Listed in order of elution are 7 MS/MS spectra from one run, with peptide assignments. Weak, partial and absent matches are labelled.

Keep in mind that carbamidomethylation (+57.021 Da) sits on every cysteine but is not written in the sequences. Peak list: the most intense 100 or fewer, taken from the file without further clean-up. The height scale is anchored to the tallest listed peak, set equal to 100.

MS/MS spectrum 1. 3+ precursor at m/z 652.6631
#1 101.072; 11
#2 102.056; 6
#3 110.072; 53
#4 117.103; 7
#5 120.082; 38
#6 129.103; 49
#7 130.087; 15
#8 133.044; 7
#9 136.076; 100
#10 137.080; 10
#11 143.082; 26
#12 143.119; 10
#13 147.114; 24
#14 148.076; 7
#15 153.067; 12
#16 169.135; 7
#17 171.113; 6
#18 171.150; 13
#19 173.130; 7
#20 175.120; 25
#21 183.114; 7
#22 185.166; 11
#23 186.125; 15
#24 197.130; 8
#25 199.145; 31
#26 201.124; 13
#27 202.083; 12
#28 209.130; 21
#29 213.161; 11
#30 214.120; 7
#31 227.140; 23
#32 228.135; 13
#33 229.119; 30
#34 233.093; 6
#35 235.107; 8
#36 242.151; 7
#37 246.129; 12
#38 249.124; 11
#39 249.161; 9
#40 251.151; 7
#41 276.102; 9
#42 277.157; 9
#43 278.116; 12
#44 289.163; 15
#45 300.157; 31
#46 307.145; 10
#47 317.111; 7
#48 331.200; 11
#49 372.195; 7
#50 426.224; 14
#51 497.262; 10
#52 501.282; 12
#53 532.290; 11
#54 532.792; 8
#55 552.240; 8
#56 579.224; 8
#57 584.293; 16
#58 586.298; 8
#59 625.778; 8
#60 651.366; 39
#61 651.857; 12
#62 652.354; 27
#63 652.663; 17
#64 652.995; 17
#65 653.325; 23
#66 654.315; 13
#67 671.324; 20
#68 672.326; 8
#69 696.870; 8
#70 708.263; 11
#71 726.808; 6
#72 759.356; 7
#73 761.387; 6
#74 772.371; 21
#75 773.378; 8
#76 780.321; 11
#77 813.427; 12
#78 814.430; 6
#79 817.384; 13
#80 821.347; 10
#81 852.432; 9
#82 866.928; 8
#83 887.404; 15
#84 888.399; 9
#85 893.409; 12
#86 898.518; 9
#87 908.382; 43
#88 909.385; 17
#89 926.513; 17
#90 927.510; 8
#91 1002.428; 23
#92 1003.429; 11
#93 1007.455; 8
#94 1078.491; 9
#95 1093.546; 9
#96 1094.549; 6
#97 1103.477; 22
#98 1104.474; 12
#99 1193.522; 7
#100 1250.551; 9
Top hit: SRVDQLNLHLTDEQCK
Match confidence: fairly high
Fragment matches:
* 147.114 = y1
* 307.145 = y2
* 780.321 = y6
* 893.409 = y7
* 586.298 = b5
* 813.427 = b7
* 926.513 = b8
* 532.290 = b9(2+)
* 696.870 = b12(2+)
* 761.387 = b13(2+)
* 129.103 = y1-H2O
* 130.087 = y1-NH3
* 898.518 = a8
* 652.663 = precursor(3+)
* 101.072 = Imm-Q
* 102.056 = Imm-E
* 110.072 = Imm-H
* 133.044 = Imm-C(cam)
* 532.792 = b9(2+) 13C
* 652.995 = precursor(3+) 13C
* 653.325 = precursor(3+) 13C2
* 814.430 = b7 13C
* 927.510 = b8 13C

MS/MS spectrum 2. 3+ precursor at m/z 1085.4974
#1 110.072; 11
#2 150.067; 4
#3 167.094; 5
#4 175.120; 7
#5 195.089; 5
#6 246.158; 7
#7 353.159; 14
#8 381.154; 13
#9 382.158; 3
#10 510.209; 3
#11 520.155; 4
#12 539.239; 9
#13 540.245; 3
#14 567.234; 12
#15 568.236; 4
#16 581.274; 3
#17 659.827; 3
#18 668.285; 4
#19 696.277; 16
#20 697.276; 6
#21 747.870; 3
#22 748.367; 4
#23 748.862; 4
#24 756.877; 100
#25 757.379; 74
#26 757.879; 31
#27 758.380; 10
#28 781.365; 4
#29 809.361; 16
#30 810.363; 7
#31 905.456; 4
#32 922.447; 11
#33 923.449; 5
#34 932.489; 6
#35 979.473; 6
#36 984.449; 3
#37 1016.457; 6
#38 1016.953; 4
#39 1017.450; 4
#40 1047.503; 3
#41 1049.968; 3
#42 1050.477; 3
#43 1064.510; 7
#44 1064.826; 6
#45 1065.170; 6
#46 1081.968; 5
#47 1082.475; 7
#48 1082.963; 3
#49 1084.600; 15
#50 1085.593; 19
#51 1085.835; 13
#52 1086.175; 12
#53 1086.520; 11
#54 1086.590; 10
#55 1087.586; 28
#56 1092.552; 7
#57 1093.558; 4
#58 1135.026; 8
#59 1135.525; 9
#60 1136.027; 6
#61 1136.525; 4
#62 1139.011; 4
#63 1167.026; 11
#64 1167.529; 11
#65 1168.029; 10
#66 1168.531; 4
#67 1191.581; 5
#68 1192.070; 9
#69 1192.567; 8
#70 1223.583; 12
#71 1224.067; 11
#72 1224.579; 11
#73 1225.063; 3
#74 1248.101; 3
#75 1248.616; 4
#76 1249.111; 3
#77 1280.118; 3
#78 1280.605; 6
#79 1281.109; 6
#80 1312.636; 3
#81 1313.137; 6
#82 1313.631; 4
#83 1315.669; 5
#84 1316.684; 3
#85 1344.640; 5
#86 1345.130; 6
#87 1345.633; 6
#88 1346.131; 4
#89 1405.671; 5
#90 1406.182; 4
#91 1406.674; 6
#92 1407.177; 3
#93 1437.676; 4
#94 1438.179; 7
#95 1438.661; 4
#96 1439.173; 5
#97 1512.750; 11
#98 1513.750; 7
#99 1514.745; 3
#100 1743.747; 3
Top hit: GEGHWEILGIMPCM[Oxidation]DPPRDDTAATVNEAR
Match confidence: fairly high
Fragment matches:
* 175.120 = y1
* 246.158 = y2
* 932.489 = y9
* 1047.503 = y10
* 659.827 = y12(2+)
* 1512.750 = y14
* 756.877 = y14(2+)
* 1016.457 = y18(2+)
* 1081.968 = y19(2+)
* 1167.026 = y21(2+)
* 1280.118 = y23(2+)
* 1344.640 = y24(2+)
* 1437.676 = y25(2+)
* 381.154 = b4
* 567.234 = b5
* 696.277 = b6
* 809.361 = b7
* 922.447 = b8
* 979.473 = b9
* 1092.552 = b10
* 1223.583 = b11
* 747.870 = y14-H2O(2+)
* 748.367 = y14-NH3(2+)
* 984.449 = y18-CH4SO(2+)
* 1049.968 = y19-CH4SO(2+)
* 1135.026 = y21-CH4SO(2+)
* 1312.636 = y24-CH4SO(2+)
* 1405.671 = y25-CH4SO(2+)
* 353.159 = a4
* 539.239 = a5
* 668.285 = a6
* 781.365 = a7
* 167.094 = internal GH-CO
* 195.089 = internal GH
* 510.209 = internal EGHW
* 520.155 = internal PCM[Oxidation]D
* 581.274 = internal PPRDD
* 110.072 = Imm-H
* 382.158 = b4 13C
* 540.245 = a5 13C
* 568.236 = b5 13C
* 697.276 = b6 13C
* 757.379 = y14(2+) 13C
* 757.879 = y14(2+) 13C2
* 758.380 = y14(2+) 13C3
* 810.363 = b7 13C
* 923.449 = b8 13C
* 1016.953 = y18(2+) 13C
* 1017.450 = y18(2+) 13C2
* 1050.477 = y19-CH4SO(2+) 13C
* 1082.475 = y19(2+) 13C
* 1093.558 = b10 13C
* 1135.525 = y21-CH4SO(2+) 13C
* 1136.027 = y21-CH4SO(2+) 13C2
* 1136.525 = y21-CH4SO(2+) 13C3
* 1167.529 = y21(2+) 13C
* 1168.029 = y21(2+) 13C2
* 1168.531 = y21(2+) 13C3
* 1224.579 = b11 13C
* 1313.137 = y24-CH4SO(2+) 13C
* 1313.631 = y24-CH4SO(2+) 13C2
* 1345.130 = y24(2+) 13C
* 1345.633 = y24(2+) 13C2
* 1346.131 = y24(2+) 13C3
* 1406.182 = y25-CH4SO(2+) 13C
* 1406.674 = y25-CH4SO(2+) 13C2
* 1407.177 = y25-CH4SO(2+) 13C3
* 1438.179 = y25(2+) 13C
* 1513.750 = y14 13C
* 1514.745 = y14 13C2

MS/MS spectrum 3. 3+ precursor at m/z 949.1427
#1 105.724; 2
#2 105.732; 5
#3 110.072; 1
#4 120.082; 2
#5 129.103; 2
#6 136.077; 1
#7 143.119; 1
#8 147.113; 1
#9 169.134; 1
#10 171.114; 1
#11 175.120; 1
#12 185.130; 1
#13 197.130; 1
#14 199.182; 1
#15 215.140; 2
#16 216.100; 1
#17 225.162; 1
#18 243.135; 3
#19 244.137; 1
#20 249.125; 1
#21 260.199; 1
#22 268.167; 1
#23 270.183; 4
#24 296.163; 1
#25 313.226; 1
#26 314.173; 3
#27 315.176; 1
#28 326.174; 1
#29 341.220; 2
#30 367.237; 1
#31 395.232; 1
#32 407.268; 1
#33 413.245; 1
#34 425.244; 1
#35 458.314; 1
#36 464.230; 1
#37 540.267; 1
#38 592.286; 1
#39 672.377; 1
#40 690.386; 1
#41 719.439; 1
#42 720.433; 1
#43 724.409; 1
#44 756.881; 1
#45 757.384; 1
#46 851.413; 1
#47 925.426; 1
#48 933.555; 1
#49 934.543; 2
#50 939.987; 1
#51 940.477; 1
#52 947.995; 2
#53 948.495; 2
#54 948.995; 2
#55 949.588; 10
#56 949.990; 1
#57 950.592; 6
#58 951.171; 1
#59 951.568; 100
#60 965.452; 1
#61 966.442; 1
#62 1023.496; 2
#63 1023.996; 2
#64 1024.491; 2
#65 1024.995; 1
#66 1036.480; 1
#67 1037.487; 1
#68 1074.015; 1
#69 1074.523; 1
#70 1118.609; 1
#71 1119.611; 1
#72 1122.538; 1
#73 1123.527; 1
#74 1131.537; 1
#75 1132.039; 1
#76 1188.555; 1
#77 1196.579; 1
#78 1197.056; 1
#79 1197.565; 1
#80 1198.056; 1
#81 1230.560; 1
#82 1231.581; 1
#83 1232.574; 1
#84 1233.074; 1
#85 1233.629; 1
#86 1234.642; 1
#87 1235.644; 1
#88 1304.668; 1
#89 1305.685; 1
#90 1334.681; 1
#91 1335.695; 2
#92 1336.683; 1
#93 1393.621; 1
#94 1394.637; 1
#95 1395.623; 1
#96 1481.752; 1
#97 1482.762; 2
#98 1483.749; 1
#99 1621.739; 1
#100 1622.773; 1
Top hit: LGVIAMNTPVEVDIYGHANSTNVMGSR
Match confidence: low
Fragment matches:
* 175.120 = y1
* 851.413 = y8
* 965.452 = y9
* 1036.480 = y10
* 1230.560 = y12
* 1393.621 = y13
* 1621.739 = y15
* 925.426 = y17(2+)
* 1023.496 = y19(2+)
* 1074.015 = y20(2+)
* 171.114 = b2
* 270.183 = b3
* 1122.538 = y21-NH3(2+)
* 143.119 = a2
* 110.072 = Imm-H
* 136.077 = Imm-Y
* 1023.996 = y19(2+) 13C
* 1024.491 = y19(2+) 13C2
* 1024.995 = y19(2+) 13C3
* 1037.487 = y10 13C
* 1074.523 = y20(2+) 13C

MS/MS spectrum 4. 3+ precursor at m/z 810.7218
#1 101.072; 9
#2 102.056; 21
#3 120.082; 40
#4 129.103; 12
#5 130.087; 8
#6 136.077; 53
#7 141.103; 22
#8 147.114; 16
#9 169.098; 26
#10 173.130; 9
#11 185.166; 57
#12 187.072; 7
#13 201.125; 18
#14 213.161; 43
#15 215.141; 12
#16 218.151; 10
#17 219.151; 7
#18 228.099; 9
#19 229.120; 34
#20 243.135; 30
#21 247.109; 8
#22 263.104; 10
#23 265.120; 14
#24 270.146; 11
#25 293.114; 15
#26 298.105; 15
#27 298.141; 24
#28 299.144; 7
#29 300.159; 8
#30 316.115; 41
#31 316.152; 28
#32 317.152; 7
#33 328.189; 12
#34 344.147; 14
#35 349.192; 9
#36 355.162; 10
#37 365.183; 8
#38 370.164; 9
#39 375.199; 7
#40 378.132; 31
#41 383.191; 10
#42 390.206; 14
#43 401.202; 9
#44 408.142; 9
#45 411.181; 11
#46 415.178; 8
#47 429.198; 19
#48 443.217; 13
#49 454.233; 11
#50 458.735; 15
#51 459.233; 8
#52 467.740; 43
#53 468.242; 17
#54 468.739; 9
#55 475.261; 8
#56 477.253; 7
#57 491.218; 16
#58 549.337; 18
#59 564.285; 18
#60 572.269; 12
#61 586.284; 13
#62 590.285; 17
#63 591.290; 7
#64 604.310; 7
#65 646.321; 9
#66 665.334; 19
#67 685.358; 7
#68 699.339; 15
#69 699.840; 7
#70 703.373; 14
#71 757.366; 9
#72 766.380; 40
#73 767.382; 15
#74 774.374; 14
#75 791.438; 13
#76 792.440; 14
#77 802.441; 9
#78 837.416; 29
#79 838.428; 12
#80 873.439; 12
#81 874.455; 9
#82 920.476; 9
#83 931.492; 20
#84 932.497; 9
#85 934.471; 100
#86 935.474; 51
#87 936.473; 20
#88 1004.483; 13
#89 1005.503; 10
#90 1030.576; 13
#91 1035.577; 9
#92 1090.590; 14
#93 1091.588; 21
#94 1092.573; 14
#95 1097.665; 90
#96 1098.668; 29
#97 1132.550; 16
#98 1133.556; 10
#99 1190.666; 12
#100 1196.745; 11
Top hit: VLFDDLVEYEDGTPATTSQMAK
Match confidence: high
Fragment matches:
* 147.114 = y1
* 218.151 = y2
* 349.192 = y3
* 477.253 = y4
* 564.285 = y5
* 665.334 = y6
* 766.380 = y7
* 837.416 = y8
* 934.471 = y9
* 467.740 = y9(2+)
* 213.161 = b2
* 475.261 = b4
* 590.285 = b5
* 703.373 = b6
* 802.441 = b7
* 931.492 = b8
* 129.103 = y1-H2O
* 130.087 = y1-NH3
* 201.125 = y2-NH3
* 458.735 = y9-H2O(2+)
* 572.269 = b5-H2O
* 685.358 = b6-H2O
* 185.166 = a2
* 270.146 = internal TPA
* 328.189 = internal DLV
* 344.147 = internal DDL
* 378.132 = internal FDD
* 408.142 = internal YED
* 443.217 = internal DDLV
* 491.218 = internal LFDD
* 586.284 = internal PATTSQ
* 101.072 = Imm-Q
* 102.056 = Imm-E
* 120.082 = Imm-F
* 136.077 = Imm-Y
* 459.233 = y9-H2O(2+) 13C
* 468.242 = y9(2+) 13C
* 468.739 = y9(2+) 13C2
* 591.290 = b5 13C
* 767.382 = y7 13C
* 932.497 = b8 13C
* 935.474 = y9 13C
* 936.473 = y9 13C2

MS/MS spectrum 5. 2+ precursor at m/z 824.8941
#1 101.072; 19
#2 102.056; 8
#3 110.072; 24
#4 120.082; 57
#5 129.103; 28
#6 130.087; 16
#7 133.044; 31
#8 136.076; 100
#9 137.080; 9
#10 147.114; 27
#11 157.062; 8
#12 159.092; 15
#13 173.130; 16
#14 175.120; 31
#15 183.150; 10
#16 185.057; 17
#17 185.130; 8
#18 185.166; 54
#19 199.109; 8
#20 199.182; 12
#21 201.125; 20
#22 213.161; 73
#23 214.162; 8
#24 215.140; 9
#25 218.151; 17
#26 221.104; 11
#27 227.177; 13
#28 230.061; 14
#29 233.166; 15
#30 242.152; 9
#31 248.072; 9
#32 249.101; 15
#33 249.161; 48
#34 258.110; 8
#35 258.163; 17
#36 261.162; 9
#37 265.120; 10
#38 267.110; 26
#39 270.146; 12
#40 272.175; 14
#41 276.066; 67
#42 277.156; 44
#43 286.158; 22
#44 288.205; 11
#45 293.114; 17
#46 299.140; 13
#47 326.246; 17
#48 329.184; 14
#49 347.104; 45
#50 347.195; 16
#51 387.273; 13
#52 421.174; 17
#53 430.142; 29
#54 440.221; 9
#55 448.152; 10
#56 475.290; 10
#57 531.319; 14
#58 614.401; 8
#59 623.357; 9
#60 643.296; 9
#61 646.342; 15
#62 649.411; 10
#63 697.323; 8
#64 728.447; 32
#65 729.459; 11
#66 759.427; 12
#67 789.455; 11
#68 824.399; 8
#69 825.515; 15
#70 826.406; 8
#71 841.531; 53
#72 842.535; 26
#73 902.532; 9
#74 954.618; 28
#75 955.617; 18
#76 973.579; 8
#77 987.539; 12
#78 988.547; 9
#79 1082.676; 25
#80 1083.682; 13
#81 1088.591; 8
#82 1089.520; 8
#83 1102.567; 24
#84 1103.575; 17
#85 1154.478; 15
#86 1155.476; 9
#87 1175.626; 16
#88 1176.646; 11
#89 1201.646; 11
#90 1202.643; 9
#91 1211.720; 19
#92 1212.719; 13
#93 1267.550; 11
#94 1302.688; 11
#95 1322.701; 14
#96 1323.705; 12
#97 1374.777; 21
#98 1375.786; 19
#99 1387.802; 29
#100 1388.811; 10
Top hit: CDATVDDLIDAIEAK
Match confidence: high
Fragment matches:
* 147.114 = y1
* 218.151 = y2
* 347.195 = y3
* 531.319 = y5
* 646.342 = y6
* 759.427 = y7
* 987.539 = y9
* 1102.567 = y10
* 1201.646 = y11
* 1302.688 = y12
* 276.066 = b2
* 347.104 = b3
* 448.152 = b4
* 129.103 = y1-H2O
* 130.087 = y1-NH3
* 201.125 = y2-NH3
* 329.184 = y3-H2O
* 430.142 = b4-H2O
* 133.044 = a1
* 248.072 = a2
* 102.056 = Imm-E
* 988.547 = y9 13C
* 1103.575 = y10 13C
* 1202.643 = y11 13C
Likely interfering peptide: VLLFSDALNTVNTLK (2+, m/z 824.47): b2 213.161, b3 326.246, y4 475.290, y7 789.455, y8 902.532, y9 973.579, y11 1175.626, y12 1322.701

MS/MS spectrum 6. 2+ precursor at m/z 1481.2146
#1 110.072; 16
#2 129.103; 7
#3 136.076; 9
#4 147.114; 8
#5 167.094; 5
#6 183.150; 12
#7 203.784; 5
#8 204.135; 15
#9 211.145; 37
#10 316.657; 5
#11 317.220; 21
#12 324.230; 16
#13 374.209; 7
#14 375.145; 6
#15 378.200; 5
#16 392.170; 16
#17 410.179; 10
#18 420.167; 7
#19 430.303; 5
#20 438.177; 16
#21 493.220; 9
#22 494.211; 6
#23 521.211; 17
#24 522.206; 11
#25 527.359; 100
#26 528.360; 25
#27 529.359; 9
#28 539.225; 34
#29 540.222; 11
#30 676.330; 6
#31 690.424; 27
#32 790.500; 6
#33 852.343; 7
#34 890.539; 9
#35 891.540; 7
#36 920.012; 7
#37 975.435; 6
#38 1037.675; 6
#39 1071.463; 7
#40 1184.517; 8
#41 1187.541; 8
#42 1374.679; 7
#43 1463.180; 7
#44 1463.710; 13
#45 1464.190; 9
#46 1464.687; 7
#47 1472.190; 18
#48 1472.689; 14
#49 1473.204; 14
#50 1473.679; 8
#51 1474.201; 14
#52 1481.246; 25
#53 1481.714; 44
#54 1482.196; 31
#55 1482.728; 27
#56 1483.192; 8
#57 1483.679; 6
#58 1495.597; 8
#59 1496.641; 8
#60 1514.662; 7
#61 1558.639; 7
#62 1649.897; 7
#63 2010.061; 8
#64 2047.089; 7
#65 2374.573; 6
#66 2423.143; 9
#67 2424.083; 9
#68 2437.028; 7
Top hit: ENGHTPSEAFNETVEEATQSLYPLIGK
Match confidence: fairly high
Fragment matches:
* 147.114 = y1
* 204.135 = y2
* 317.220 = y3
* 430.303 = y4
* 527.359 = y5
* 690.424 = y6
* 890.539 = y8
* 438.177 = b4
* 539.225 = b5
* 852.343 = b8
* 1184.517 = b11
* 129.103 = y1-H2O
* 420.167 = b4-H2O
* 521.211 = b5-H2O
* 522.206 = b5-NH3
* 1496.641 = b14-NH3
* 1071.463 = b20-NH3(2+)
* 410.179 = a4
* 183.150 = internal PL-CO
* 211.145 = internal PL
* 324.230 = internal PLI
* 374.209 = internal LYP
* 110.072 = Imm-H
* 136.076 = Imm-Y
* 528.360 = y5 13C
* 529.359 = y5 13C2
* 891.540 = y8 13C

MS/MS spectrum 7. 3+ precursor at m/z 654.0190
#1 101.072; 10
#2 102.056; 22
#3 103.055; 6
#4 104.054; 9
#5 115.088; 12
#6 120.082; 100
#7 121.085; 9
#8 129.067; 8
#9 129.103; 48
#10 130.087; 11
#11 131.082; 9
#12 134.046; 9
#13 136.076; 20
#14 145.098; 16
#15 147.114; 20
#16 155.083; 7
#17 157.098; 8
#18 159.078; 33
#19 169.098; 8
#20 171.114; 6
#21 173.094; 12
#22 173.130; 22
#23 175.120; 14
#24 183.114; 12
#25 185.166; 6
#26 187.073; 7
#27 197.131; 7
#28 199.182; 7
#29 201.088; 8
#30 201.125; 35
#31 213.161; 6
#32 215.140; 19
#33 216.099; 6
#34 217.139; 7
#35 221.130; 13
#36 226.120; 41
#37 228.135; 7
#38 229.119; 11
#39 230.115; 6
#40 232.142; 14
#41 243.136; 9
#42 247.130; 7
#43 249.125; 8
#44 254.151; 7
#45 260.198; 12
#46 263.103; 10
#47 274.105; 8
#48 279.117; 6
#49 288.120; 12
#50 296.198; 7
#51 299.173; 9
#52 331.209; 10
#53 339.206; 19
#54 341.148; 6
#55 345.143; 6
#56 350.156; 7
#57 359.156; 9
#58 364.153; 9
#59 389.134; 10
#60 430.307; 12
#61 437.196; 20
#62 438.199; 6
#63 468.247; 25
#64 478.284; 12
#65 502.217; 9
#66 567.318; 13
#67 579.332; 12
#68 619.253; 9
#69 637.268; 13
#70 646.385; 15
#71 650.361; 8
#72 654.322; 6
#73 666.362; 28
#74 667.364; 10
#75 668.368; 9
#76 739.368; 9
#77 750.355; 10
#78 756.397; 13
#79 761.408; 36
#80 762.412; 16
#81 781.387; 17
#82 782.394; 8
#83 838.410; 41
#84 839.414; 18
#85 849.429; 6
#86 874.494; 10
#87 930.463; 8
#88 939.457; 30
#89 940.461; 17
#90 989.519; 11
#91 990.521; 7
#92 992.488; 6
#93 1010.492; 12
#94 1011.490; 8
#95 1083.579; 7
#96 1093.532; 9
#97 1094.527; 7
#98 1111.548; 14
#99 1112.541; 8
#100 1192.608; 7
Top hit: GVPQIEVTFDIDTDGIIK
Match confidence: high
Fragment matches:
* 147.114 = y1
* 260.198 = y2
* 430.307 = y4
* 646.385 = y6
* 761.408 = y7
* 874.494 = y8
* 989.519 = y9
* 157.098 = b2
* 254.151 = b3
* 130.087 = y1-NH3
* 129.103 = a2
* 274.105 = internal TDG
* 339.206 = internal PQI
* 364.153 = internal TFD
* 389.134 = internal DTDG
* 468.247 = internal PQIE
* 567.318 = internal PQIEV
* 668.368 = internal PQIEVT
* 101.072 = Imm-Q
* 102.056 = Imm-E
* 120.082 = Imm-F
* 121.085 = Imm-F 13C
* 762.412 = y7 13C
* 990.521 = y9 13C
Likely interfering peptide: TGEAFMIVTATGDSTFVGR (3+, m/z 653.99): b2 159.078, y1 175.120, y2 232.142, b3 288.120, y3 331.209, b4 359.156, y5 579.332, b6 637.268, y6 666.362, b7 750.355, y7 781.387, y8 838.410, b8 849.429, y9 939.457, y10 1010.492, y11 1111.548

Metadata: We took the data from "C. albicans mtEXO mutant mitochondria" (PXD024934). Organism of origin: Candida albicans. Protease used: trypsin. Spectra were recorded on LTQ Orbitrap Elite using HCD fragmentation.